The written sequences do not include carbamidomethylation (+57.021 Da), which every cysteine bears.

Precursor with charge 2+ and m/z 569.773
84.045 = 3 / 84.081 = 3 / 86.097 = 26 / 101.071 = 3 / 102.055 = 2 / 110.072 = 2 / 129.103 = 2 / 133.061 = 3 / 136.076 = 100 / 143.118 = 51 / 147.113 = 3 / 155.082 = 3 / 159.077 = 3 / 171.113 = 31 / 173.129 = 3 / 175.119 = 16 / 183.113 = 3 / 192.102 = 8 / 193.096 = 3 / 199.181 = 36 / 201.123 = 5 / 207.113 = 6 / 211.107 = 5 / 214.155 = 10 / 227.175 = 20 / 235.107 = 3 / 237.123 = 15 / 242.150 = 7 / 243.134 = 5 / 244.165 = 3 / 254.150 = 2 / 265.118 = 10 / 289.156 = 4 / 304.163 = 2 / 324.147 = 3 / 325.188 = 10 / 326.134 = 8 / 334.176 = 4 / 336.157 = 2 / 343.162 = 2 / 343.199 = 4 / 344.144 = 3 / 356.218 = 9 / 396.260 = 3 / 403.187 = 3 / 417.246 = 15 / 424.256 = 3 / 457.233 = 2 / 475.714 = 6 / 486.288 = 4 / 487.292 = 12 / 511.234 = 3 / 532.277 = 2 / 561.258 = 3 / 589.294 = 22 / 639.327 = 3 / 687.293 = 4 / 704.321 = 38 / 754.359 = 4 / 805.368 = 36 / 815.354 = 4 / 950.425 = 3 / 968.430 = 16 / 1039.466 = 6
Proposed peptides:
  VAYTDGDLER [0.99]
Modified residues: none; Elemental formula: C48H75N13O19; Backbone bonds with an ion: 9 of 9; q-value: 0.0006; From protein: Multifunctional protein CAD (CAD, P27708); Protein positions: 1100-1109; Species: Homo sapiens; Measured neutral mass: 1137.531 Da; Specificity: one end was not made by the enzyme; Order taken from the database: none
Ion assignments: 84.05 [imm E-H2O], 86.10 [imm L/I], 102.06 [imm E], 136.08 [imm Y], 143.12 [a2], 171.11 [b2], 175.12 [y1], 207.11 [int AY-CO], 235.11 [int AY], 237.12 [int YT-CO], 243.13 [int LE], 265.12 [int YT], 304.16 [y2], 334.18 [b3], 336.16 [int AYT], 403.19 [y7++], 417.25 [y3], 475.71 [y8-H2O++], 511.23 [y9-H2O++], 532.28 [y4], 561.26 [prec-NH3++], 589.29 [y5], 687.29 [y6-NH3], 704.32 [y6], 805.37 [y7], 950.43 [y8-H2O], 968.43 [y8], 1039.47 [y9]

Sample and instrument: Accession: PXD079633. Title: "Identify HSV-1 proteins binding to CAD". Sample species: Homo sapiens. Conditions of this sample: strain: HEK293T; material: cell lysate; genotype: overexpression of Flag-tagged CAD; treatment: HSV-1 infection. Cleavage enzyme: trypsin. The spectra come from Q Exactive, and fragmentation was by HCD.